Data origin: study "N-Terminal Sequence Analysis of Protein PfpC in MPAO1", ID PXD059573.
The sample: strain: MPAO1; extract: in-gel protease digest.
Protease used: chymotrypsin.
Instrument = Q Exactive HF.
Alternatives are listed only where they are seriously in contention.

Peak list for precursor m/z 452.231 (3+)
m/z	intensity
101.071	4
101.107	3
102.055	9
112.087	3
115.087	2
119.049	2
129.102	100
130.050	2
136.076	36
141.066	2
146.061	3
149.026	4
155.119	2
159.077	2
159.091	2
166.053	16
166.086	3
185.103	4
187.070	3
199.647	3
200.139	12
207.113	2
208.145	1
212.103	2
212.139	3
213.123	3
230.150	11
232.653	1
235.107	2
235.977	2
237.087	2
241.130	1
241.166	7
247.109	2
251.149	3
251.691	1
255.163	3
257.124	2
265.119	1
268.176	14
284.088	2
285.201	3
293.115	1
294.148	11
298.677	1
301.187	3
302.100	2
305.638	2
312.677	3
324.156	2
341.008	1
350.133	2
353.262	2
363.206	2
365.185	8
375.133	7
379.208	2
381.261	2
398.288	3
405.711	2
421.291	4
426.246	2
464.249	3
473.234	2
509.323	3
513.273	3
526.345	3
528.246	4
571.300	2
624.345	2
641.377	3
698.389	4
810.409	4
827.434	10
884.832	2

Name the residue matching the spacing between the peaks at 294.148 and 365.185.
It works out to 71.037, which fits alanine (A) (residue mass 71.037).

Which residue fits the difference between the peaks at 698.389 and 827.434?
The observed gap, 129.045, agrees with the residue mass of glutamate (E), 129.043.

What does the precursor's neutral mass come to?
The expression (m/z − 1.00728) × 3 evaluates to 1353.671 Da.

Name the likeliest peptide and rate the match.
KRIQDGEYAKM[Oxidation], probability 0.99

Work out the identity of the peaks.
* 166.053 = y1
* 294.148 = y2
* 365.185 = y3
* 528.246 = y4
* 285.201 = b2
* 398.288 = b3
* 199.647 = b3^2
* 526.345 = b4
* 641.377 = b5
* 698.389 = b6
* 827.434 = b7
* 230.150 = y2-CH4SO
* 301.187 = y3-CH4SO
* 464.249 = y4-CH4SO
* 268.176 = b2-NH3
* 381.261 = b3-NH3
* 509.323 = b4-NH3
* 255.163 = b4-NH3^2
* 624.345 = b5-NH3
* 312.677 = b5-NH3^2
* 810.409 = b7-NH3
* 405.711 = b7-NH3^2
* 101.107 = a1
* 284.088 = DGE-H2O internal
* 302.100 = DGE internal
* 350.133 = GEY internal
* 101.071 = Q immonium
* 102.055 = E immonium
* 112.087 = R-NH3 immonium
* 136.076 = Y immonium

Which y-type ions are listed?
y1, y2, y3 and y4.

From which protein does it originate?
Ketol-acid reductoisomerase (NADP(+)) (ilvC, Q9HVA2), residues 279 to 289.

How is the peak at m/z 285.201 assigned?
m/z 285.201 is due to b2, that is, the first 2 residues (KR), charge 1+.